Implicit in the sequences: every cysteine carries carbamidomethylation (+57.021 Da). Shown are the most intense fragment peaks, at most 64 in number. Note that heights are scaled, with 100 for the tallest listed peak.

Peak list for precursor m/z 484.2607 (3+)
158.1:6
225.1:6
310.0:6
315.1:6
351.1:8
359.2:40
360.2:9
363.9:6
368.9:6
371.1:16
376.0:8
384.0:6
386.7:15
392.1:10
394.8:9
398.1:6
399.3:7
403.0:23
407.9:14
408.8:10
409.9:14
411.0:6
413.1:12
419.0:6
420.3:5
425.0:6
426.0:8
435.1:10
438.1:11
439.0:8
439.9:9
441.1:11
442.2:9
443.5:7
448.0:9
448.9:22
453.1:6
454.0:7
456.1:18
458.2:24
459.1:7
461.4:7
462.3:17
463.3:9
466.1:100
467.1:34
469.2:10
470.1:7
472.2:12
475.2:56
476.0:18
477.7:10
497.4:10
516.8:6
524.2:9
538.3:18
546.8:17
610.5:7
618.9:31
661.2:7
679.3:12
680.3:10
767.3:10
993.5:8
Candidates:
1. TIGFFIANEVSPR [firm, 99%]
Intensity explained: 25%; Bond coverage: 6 of 12; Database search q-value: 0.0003; Protein match: NAD-dependent dihydropyrimidine dehydrogenase subunit PreA (preA, Q8X643); Protein positions: 48-60; Species: Escherichia coli; Observed mass: 1449.760 Da
Ion assignments: y1-NH3 = 158.1; y6++ = 351.1; y3 = 359.2; y3 isotope = 360.2; b7++ = 376.0; y7++ = 386.7; b4 = 419.0; y4-NH3 = 441.1; y4 = 458.2; y4 isotope = 459.1; b9++ = 497.4; y9++ = 516.8; b10++ = 546.8; y11++ = 618.9; b6 = 679.3; b9 = 993.5

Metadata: organism=Escherichia coli. Conditions of this sample: method: C18 nanoLC, Orbitrap Fusion Lumos, positive mode, DDA CID. Cleaved with trypsin. Fragmented by CID. Fragment masses are of low resolution, good to about 0.5 m/z.